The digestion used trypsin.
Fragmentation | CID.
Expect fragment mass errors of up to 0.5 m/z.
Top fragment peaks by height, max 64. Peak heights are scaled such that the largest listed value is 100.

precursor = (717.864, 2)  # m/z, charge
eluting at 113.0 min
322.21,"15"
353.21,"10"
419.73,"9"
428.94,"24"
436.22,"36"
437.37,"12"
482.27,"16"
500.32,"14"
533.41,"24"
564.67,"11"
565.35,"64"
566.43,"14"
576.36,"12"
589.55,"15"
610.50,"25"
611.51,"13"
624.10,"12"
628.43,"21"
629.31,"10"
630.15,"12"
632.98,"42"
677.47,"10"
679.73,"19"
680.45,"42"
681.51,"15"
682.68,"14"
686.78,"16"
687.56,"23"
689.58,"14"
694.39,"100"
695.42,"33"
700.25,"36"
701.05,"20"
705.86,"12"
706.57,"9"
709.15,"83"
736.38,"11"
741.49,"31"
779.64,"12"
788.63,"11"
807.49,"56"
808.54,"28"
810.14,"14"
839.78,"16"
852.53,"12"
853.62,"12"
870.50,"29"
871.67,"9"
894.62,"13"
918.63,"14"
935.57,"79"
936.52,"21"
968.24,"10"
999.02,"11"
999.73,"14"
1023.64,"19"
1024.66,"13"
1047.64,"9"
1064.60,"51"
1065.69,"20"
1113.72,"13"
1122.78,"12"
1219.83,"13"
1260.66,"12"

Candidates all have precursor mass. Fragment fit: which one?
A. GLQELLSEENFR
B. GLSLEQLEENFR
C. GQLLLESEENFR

Answer: B
Matched b and y ions by option: 12 for A, 17 for B and 11 for C.

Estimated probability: 0.99
Peak labels:
- 694.39: y5
- 709.15: prec-H2O++
- 935.57: y7
- 565.35: y4
- 807.49: y6
- 1064.60: y8
- 632.98: y10++
- 436.22: y3
- 695.42: y5 isotope
- 741.49: b7
- 870.50: b8
- 808.54: y6 isotope
- 936.52: y7 isotope
- 628.43: b6
- 1065.69: y8 isotope
- 482.27: b5-H2O
- 322.21: y2
- 589.55: y9++
- 500.32: b5
- 689.58: y11++
- 566.43: y4 isotope
- 1113.72: b10
- 1260.66: b11
- 852.53: b8-H2O
- 437.37: y3 isotope
- 629.31: b6 isotope
- 353.21: b4-H2O
- 871.67: b8 isotope